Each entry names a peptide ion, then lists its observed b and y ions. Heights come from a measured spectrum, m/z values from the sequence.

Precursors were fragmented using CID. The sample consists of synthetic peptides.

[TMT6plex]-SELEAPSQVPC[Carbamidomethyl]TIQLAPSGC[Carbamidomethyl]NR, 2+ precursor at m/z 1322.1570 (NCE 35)
446.245; 11 b2 / 506.214; 1 y4
559.329; 11 b3 / 593.246; 1 y5
688.371; 47 b4 / 690.299; 31 y6
759.409; 52 b5 / 761.336; 18 y7
856.461; 3 b6 / 874.420; 9 y8
942.956; 1 y17²⁺ / 943.493; 5 b7
1002.479; 14 y9 / 1042.996; 1 y19²⁺
1071.552; 32 b8 / 1115.563; 6 y10
1170.620; 61 b9 / 1216.610; 5 y11
1267.673; 5 b10 / 1376.641; 2 y12
1427.704; 2 b11 / 1473.694; 100 y13
1528.751; 2 b12 / 1572.762; 14 y14
1641.836; 6 b13 / 1700.821; 4 y15
1769.894; 6 b14 / 1787.853; 4 y16
1882.978; 9 b15 / 1884.906; 46 y17
1954.015; 16 b16 / 1955.943; 18 y18

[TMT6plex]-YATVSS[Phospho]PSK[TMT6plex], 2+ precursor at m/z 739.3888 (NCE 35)
376.276; 15 y1 / 393.234; 7 b1
463.308; 2 y2 / 464.271; 5 b2
543.276; 3 y8²⁺ / 560.361; 100 y3
565.318; 7 b3 / 664.387; 18 b4
727.359; 5 y4 / 751.419; 4 b5
814.391; 6 y5 / 913.459; 2 y6
918.417; 2 b6 / 1014.507; 4 y7
1015.470; 2 b7 / 1085.544; 5 y8
1102.502; 2 b8

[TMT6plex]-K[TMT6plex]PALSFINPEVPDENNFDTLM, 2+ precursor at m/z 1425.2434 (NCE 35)
587.428; 30 b1 / 684.481; 2 b2
755.518; 3 b3 / 778.466; 6 b10²⁺
828.000; 3 b11²⁺ / 854.371; 1 y7
868.602; 8 b4 / 934.040; 5 b13²⁺
955.634; 7 b5 / 983.414; 2 y8
998.561; 2 b14²⁺ / 1102.703; 14 b6
1112.604; 3 b16²⁺ / 1186.139; 5 b17²⁺
1195.494; 41 y10 / 1215.786; 32 b7
1243.652; 13 b18²⁺ / 1294.562; 15 y11
1329.829; 78 b8 / 1350.718; 9 b20²⁺
1426.882; 3 b9 / 1520.657; 18 y13
1555.925; 30 b10 / 1634.700; 5 y14
1654.993; 100 b11 / 1867.073; 3 b13
1996.116; 1 b14

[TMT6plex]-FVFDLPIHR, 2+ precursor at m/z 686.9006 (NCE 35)
377.239; 11 b1 / 476.307; 9 b2
522.315; 7 y4 / 599.845; 1 b8²⁺
623.375; 4 b3 / 635.399; 100 y5
738.402; 98 b4 / 750.426; 3 y6
851.486; 9 b5 / 897.494; 8 y7
948.539; 2 b6 / 996.562; 8 y8
1061.623; 7 b7 / 1198.682; 6 b8

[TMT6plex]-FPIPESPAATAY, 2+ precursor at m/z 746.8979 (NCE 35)
354.166; 4 y3 / 377.239; 8 b1
587.375; 100 b3 / 593.293; 16 y6
680.325; 12 y7 / 813.471; 12 b5
900.503; 24 b6 / 906.420; 68 y9
1068.593; 4 b8 / 1116.557; 8 y11
1139.630; 16 b9 / 1240.677; 8 b10

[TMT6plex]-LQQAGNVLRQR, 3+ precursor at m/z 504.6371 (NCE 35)
175.119; 22 y1 / 230.143; 26 y3²⁺
286.685; 6 y4²⁺ / 303.178; 19 y2
336.219; 16 y5²⁺ / 343.254; 35 b1
393.241; 6 y6²⁺ / 457.270; 11 y8²⁺
459.279; 6 y3 / 471.313; 79 b2
521.299; 11 y9²⁺ / 572.363; 13 y4
585.329; 50 y10²⁺ / 599.371; 70 b3
605.367; 43 b9²⁺ / 669.396; 100 b10²⁺
670.409; 62 b4 / 671.431; 20 y5
727.430; 25 b5 / 785.474; 2 y6
841.473; 36 b6 / 842.495; 23 y7
913.533; 2 y8 / 940.541; 9 b7
1053.625; 4 b8

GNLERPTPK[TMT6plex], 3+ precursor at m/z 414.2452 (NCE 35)
172.072; 17 b2 / 237.168; 39 y2²⁺
285.156; 13 b3 / 287.692; 2 y3²⁺
334.180; 9 b6²⁺ / 336.218; 10 y4²⁺
376.276; 47 y1 / 384.704; 26 b7²⁺
433.230; 4 b8²⁺ / 473.328; 37 y2
478.790; 100 y6²⁺ / 535.332; 92 y7²⁺
570.299; 3 b5 / 574.376; 3 y3
671.429; 6 y4 / 768.400; 5 b7

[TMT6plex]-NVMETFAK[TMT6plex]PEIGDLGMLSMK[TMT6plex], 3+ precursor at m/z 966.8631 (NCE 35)
344.213; 7 b1 / 354.220; 1 y4²⁺
376.276; 11 y1 / 443.282; 10 b2
448.251; 1 y6²⁺ / 504.793; 1 y7²⁺
507.316; 6 y2 / 574.322; 7 b3
594.348; 16 y3 / 690.391; 88 b8²⁺
703.365; 16 b4 / 707.432; 13 y4
711.880; 2 y11²⁺ / 738.918; 6 b9²⁺
760.407; 4 y12²⁺ / 803.439; 52 b10²⁺
804.412; 16 b5 / 838.473; 6 y5
859.981; 16 b11²⁺ / 888.492; 9 b12²⁺
895.494; 23 y6 / 939.036; 16 y13²⁺
946.005; 100 b13²⁺ / 951.481; 14 b6
974.554; 3 y14²⁺ / 1002.547; 10 b14²⁺
1008.578; 47 y7 / 1022.518; 19 b7
1031.058; 15 b15²⁺ / 1048.088; 6 y15²⁺
1096.578; 15 b16²⁺ / 1098.612; 18 y16²⁺
1123.605; 7 y8 / 1153.120; 11 b17²⁺
1163.134; 10 y17²⁺ / 1180.627; 24 y9
1196.636; 4 b18²⁺ / 1228.654; 18 y18²⁺
1262.157; 5 b19²⁺ / 1278.188; 2 y19²⁺
1293.711; 16 y10 / 1379.776; 8 b8
1422.753; 1 y11 / 1519.806; 32 y12
1718.955; 1 b11 / 1775.977; 5 b12
1877.064; 2 y13

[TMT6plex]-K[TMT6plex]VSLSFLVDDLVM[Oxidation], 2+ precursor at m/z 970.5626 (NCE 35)
560.860; 6 b6²⁺ / 587.428; 2 b1
617.402; 11 b7²⁺ / 666.936; 9 b8²⁺
686.497; 2 b2 / 707.328; 2 y6
724.450; 26 b9²⁺ / 773.529; 2 b3
781.963; 100 b10²⁺ / 838.505; 81 b11²⁺
886.613; 3 b4 / 888.040; 69 b12²⁺
1120.713; 3 b6 / 1233.797; 5 b7
1332.865; 7 b8 / 1447.892; 3 b9
1562.919; 2 b10 / 1676.004; 3 b11

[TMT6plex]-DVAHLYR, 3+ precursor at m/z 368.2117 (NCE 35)
175.119; 8 y1 / 294.666; 78 y4²⁺
326.684; 74 b4²⁺ / 330.185; 11 y5²⁺
338.182; 43 y2 / 345.197; 43 b1
379.719; 30 y6²⁺ / 383.226; 15 b5²⁺
444.266; 39 b2 / 451.266; 100 y3
464.758; 3 b6²⁺ / 515.303; 78 b3
588.325; 19 y4 / 652.362; 5 b4
659.362; 1 y5

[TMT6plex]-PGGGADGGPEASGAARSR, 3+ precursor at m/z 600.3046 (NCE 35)
175.119; 1 y1 / 262.151; 2 y2
309.178; 1 y6²⁺ / 352.694; 2 y7²⁺
384.244; 2 b2 / 388.212; 15 y8²⁺
441.266; 1 b3 / 489.289; 1 y4
498.287; 3 b4 / 501.260; 5 y10²⁺
529.771; 5 y11²⁺ / 558.281; 100 y12²⁺
560.326; 5 y5 / 569.324; 10 b5
615.795; 3 y13²⁺ / 617.348; 3 y6
651.313; 3 y14²⁺ / 679.824; 1 y15²⁺
684.351; 58 b6 / 704.380; 5 y7
708.335; 2 y16²⁺ / 736.845; 5 y17²⁺
741.373; 4 b7 / 769.381; 6 b16²⁺
775.417; 3 y8 / 798.394; 18 b8
812.897; 7 b17²⁺ / 1024.490; 6 b10
1115.555; 3 y12

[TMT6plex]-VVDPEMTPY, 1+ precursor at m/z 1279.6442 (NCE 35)
428.307; 5 b2 / 543.334; 100 b3
737.317; 5 y6 / 769.429; 18 b5
852.344; 1 y7 / 900.470; 31 b6
951.413; 6 y8 / 1001.518; 86 b7
1098.570; 20 b8

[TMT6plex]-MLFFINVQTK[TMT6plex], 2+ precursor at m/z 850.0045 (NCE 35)
361.211; 3 b1 / 376.276; 5 y1
474.295; 5 b2 / 477.323; 5 y2
605.382; 4 y3 / 621.363; 7 b3
704.450; 10 y4 / 768.432; 9 b4
818.493; 100 y5 / 881.516; 5 b5
931.577; 5 y6 / 995.559; 13 b6
1078.646; 7 y7 / 1094.627; 4 b7
1222.686; 3 b8 / 1225.714; 5 y8
1323.733; 2 b9 / 1338.798; 3 y9